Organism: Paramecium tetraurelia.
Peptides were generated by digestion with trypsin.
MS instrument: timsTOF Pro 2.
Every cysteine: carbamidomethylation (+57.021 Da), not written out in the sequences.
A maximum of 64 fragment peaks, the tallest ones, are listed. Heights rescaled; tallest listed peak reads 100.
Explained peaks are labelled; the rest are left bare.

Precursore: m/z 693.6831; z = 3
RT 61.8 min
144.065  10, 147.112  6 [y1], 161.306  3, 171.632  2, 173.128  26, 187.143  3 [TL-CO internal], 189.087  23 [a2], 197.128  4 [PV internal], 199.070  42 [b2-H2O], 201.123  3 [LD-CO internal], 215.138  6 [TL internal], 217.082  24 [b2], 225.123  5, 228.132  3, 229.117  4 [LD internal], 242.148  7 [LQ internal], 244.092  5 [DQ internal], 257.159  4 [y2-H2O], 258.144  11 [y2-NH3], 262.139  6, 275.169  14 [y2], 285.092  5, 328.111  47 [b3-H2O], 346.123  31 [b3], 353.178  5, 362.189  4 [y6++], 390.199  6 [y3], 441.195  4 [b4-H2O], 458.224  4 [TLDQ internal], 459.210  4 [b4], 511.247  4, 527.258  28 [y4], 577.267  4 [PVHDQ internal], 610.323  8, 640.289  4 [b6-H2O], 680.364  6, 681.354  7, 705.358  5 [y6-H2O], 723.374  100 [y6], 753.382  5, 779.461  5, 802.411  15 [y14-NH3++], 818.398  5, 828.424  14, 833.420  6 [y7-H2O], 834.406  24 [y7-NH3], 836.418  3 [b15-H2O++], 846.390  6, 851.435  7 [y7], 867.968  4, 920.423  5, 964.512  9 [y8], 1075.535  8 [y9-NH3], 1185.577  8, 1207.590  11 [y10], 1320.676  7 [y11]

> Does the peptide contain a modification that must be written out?
None.

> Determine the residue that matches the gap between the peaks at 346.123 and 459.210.
They sit 113.087 apart, and that matches leucine or isoleucine (L/I) (residue mass 113.084).

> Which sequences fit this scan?
DTELQATLDQLQPVHDQK - 99%

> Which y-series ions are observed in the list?
y1, y2, y3, y4, y6, y7, y8, y10 and y11.